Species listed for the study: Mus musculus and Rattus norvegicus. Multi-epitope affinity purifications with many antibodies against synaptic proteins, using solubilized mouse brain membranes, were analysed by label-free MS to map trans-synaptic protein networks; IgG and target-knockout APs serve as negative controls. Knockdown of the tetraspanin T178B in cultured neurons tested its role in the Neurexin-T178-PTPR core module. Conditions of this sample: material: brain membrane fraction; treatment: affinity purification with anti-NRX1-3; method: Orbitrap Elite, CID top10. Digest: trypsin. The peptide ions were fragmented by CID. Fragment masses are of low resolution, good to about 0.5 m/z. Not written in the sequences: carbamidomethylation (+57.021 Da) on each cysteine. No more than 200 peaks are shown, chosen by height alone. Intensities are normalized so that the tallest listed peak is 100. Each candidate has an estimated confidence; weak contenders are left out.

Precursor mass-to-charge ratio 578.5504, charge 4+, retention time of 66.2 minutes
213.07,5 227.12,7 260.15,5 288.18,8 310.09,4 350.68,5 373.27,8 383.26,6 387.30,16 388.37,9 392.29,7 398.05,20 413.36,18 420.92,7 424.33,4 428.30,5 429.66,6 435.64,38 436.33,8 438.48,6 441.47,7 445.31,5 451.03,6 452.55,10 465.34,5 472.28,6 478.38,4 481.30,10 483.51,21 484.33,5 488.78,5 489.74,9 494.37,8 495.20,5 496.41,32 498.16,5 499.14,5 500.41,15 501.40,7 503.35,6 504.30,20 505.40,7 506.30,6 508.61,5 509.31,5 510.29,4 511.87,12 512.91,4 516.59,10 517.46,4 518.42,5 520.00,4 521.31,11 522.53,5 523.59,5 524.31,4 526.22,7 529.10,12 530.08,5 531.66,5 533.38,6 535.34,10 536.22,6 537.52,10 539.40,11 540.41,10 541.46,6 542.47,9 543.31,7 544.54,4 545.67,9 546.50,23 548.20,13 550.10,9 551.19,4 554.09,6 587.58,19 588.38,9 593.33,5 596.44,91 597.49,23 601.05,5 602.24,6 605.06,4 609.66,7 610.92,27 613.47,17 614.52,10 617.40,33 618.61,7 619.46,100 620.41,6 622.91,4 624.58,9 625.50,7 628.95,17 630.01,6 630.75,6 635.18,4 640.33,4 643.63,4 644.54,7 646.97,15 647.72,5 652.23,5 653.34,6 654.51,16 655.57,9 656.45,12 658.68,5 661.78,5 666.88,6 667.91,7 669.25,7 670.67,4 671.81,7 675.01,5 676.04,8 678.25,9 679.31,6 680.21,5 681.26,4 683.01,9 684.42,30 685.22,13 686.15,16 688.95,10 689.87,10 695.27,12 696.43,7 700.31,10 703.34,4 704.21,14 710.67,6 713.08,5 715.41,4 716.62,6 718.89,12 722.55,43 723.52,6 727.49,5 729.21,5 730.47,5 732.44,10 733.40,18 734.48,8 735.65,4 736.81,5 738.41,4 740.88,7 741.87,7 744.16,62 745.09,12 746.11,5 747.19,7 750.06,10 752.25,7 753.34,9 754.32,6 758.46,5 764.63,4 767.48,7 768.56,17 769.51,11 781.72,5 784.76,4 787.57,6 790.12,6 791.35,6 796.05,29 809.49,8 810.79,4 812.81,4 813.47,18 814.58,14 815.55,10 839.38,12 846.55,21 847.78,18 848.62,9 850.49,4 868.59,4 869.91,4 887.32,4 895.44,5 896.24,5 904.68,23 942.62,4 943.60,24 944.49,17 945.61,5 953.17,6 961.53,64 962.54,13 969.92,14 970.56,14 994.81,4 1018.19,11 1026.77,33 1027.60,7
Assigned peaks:
* 373.27 = y3
* 504.30 = y4
* 617.40 = y5
* 732.44 = y6
* 846.55 = y7
* 961.53 = y8
* 511.87 = b9²⁺
* 619.46 = b11²⁺
* 904.68 = b16²⁺
* 1026.77 = b18²⁺
* 733.40 = b13²⁺ or y19³⁺
* 505.40 = y4 iso1
* 962.54 = y8 iso1
Peptide matches:
1) IIT(fo)HPNFNGNTLDNDIMLIK (40%)
2) (fo)-IITHPNFNGNTLDNDIMLIK (30%)
The doubt is over which residue is modified.